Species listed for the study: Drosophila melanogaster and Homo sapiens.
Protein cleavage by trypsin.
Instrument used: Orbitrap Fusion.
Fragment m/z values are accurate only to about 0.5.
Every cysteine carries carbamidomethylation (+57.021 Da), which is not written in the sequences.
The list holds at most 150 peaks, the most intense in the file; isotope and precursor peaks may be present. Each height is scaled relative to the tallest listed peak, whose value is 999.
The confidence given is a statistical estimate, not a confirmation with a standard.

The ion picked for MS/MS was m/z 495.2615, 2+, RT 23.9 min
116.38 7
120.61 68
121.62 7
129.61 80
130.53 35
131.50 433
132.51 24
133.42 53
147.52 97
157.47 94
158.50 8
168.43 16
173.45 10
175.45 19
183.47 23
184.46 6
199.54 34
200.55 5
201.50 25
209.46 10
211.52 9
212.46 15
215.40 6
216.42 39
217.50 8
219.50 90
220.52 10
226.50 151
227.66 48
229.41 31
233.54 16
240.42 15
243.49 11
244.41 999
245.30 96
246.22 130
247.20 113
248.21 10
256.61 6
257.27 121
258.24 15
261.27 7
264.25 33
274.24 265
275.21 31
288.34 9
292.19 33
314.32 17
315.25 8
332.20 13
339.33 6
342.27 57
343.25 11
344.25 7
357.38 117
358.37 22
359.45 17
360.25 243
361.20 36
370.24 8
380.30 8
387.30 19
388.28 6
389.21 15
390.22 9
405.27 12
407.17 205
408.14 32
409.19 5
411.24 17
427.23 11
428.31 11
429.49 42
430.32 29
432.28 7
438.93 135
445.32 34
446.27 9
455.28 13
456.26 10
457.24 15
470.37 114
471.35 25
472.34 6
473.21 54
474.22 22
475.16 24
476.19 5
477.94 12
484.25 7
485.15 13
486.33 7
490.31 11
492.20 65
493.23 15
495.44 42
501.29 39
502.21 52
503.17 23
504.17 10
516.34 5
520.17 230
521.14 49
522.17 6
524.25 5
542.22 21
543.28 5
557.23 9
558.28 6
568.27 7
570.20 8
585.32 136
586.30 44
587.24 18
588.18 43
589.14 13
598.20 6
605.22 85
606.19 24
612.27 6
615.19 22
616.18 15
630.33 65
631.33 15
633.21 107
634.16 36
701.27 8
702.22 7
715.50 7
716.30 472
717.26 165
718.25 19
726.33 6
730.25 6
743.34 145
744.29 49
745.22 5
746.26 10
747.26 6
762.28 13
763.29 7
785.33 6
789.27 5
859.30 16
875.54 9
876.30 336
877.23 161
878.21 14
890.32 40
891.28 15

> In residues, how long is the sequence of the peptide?
Residues: 8.

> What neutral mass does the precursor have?
From (m/z − 1.00728) × 2 we get 988.508 Da.

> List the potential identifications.
LCMDLLPK (secure)

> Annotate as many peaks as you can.
y(2) (244.41), y(3) (357.38), y(4) (470.37), y(5) (585.32), y(6) (716.30), y(7) (876.30), y(7)²⁺ (438.93), b(2) (274.24), b(4) (520.17), b(5) (633.21), b(4)-H2O (502.21), b(5)-H2O (615.19), a(2) (246.22), a(4) (492.20), y(3) isotope (358.37), y(4) isotope (471.35), b(4)-H2O isotope (503.17), b(4) isotope (521.14), y(5) isotope (586.30), b(5) isotope (634.16), y(6) isotope (717.26), y(7) isotope (877.23)

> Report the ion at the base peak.
The peak at m/z 244.41 is y(2): the last 2 residues (PK), charge 1+.

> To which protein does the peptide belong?
Integrator complex subunit 7 (defl, Q9VT41, Drosophila melanogaster), residues 219 to 226.